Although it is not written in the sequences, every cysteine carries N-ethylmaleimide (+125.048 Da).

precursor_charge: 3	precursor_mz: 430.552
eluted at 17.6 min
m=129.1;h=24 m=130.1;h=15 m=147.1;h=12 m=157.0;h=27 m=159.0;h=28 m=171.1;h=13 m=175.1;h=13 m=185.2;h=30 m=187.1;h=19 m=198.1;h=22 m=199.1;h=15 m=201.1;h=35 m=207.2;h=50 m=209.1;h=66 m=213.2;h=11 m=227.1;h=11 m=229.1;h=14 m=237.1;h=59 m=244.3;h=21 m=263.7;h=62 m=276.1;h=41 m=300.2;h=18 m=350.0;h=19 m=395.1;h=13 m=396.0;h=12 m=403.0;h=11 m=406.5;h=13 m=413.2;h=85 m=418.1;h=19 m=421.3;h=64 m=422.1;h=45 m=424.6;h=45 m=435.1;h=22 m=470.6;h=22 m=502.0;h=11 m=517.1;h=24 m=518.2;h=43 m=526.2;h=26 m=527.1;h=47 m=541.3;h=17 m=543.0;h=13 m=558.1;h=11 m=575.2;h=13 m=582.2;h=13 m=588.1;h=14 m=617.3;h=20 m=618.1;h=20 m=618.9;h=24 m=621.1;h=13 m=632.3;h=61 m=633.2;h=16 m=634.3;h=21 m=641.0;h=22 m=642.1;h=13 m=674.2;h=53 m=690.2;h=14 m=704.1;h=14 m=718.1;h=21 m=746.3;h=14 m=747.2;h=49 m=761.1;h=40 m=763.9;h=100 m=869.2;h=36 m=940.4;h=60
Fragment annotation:
ion	m/z
y1	175.1
y2	276.1
y3	413.2
y3^2	207.2
y4	526.2
y4^2	263.7
y6	869.2
y6^2	435.1
y7	940.4
y7^2	470.6
y8^2	527.1
b2	237.1
y1-H2O	157.0
y3-H2O	395.1
a2	209.1
precursor-H2O^3	424.6
Best hit: HVLACDIHTR
Reliability: 0.99
Modifications: only the fixed ones
Monoisotopic mass: 1288.6346 Da
Cleavages seen: 7 of 9
Order not fixed by the main ion series: H1-V2, C5-D6

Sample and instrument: Peptides were produced with trypsin as the protease. Instrument: Orbitrap Fusion Lumos; fragmentation: HCD. MS2 resolution: low (0.5 m/z tolerance).